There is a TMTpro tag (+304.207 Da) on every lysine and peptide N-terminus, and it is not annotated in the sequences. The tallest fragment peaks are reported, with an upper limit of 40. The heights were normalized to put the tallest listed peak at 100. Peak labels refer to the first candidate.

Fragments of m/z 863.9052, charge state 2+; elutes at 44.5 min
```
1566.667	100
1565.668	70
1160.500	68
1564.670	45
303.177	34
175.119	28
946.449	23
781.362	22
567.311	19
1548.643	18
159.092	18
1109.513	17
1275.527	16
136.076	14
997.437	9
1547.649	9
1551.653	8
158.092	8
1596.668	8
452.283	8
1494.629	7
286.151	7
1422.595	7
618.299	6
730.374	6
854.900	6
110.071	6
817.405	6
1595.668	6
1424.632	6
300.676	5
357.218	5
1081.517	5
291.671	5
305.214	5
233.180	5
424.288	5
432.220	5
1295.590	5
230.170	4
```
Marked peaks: 175.12 (y1 +R), 303.18 (y3 +GA), 432.22 (y4 +E), 618.30 (y5 +W), 781.36 (y6 +Y), 997.44 (y8 +SE), 1160.50 (y9 +Y), 1275.53 (y10 +D), 452.28 (b1 +F), 567.31 (b2 +D), 730.37 (b3 +Y), 817.41 (b4 +S), 946.45 (b5 +E), 1109.51 (b6 +Y), 1295.59 (b7 +W), 1424.63 (b8 +E), 158.09 (y1-17), 286.15 (y3-17), 424.29 (a1), 1081.52 (a6), 854.90 (parent-18^2+), 136.08 (Imm-Y), 159.09 (Imm-W), 305.21 (cleaved tag)
Best hit: FDYSEYWEGAR [near certain]
Chemical formula: C74[13C]7H108N16[15N]2O24; Monoisotopic mass: 1725.7959 Da; Share of listed intensity explained: 53%; Termini: one end was not made by the enzyme; Order not shown by the fragments: G9-A10

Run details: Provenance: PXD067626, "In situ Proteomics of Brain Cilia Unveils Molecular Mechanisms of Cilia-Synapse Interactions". Sample: Mus musculus. The sample: extract: streptavidin-enriched biotinylated proteins; fraction: fraction 4. Proteins were digested with trypsin. Spectra were acquired by HCD fragmentation.